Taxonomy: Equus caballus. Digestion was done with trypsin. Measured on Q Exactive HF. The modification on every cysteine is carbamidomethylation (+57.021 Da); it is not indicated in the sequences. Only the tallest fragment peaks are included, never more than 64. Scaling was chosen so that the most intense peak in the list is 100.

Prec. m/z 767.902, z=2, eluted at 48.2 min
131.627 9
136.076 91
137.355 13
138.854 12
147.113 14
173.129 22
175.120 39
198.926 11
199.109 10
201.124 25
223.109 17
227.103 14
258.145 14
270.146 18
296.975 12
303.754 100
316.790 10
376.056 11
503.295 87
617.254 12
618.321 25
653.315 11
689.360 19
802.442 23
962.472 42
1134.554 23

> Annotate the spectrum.
ion	m/z
y1	175.120
y4	503.295
y5	618.321
y6	689.360
y7	802.442
y8	962.472
y10	1134.554
b2	201.124
b3-H2O	270.146
a2	173.129

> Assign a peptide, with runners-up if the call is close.
VTSLTACLADQSLR
Confidence: 0.99

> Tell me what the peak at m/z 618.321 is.
That's y5 at m/z 618.321, in other words the last 5 residues (DQSLR), charge 1+.

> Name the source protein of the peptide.
Thy-1 membrane glycoprotein (THY1, A0A9L0TJ45), residues 68 to 81.

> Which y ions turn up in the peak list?
y1, y4, y5, y6, y7, y8 and y10.